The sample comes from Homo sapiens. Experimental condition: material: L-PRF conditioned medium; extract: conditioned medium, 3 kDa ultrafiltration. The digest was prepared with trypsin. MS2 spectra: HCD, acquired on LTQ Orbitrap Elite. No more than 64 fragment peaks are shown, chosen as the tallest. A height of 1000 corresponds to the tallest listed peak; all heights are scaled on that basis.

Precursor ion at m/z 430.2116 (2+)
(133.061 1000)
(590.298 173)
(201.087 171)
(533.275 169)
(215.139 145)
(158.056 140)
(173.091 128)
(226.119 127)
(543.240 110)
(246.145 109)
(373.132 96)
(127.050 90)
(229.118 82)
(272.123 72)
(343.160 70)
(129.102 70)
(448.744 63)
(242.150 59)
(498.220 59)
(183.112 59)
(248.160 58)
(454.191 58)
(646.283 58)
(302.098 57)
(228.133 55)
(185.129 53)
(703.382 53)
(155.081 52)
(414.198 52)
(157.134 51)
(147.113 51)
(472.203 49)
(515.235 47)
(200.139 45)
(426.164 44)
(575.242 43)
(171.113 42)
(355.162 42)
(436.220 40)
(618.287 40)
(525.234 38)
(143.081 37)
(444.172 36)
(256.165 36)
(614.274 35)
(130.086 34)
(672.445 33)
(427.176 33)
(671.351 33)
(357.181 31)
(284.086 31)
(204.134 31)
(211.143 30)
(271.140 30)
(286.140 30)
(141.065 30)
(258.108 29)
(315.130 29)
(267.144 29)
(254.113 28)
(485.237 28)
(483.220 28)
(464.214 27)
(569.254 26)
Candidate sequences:
#1 AEGDVAALN, 99%
Calculated monoisotopic mass: 858.4083 Da
Share of listed intensity explained: 53%
Backbone bonds with an ion: 7 of 8
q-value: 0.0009
Protein's organism: Homo sapiens
Precursor neutral mass: 858.409 Da
Termini: one end was not made by the enzyme
Order not shown by the fragments: A1-E2
Peak labels: 133.061 y1, 143.081 int. AA, 157.134 int. AL-CO, 171.113 int. VA, 173.091 a2, 185.129 int. AL, 201.087 b2, 228.133 y2-H2O, 229.118 y2-NH3, 242.150 int. VAA, 246.145 y2, 256.165 int. AAL, 258.108 b3, 272.123 int. GDV, 284.086 int. EGD-H2O, 286.140 int. DVA, 302.098 int. EGD, 343.160 int. GDVA, 373.132 b4, 454.191 b5-H2O, 472.203 b5, 525.234 b6-H2O, 543.240 b6, 614.274 b7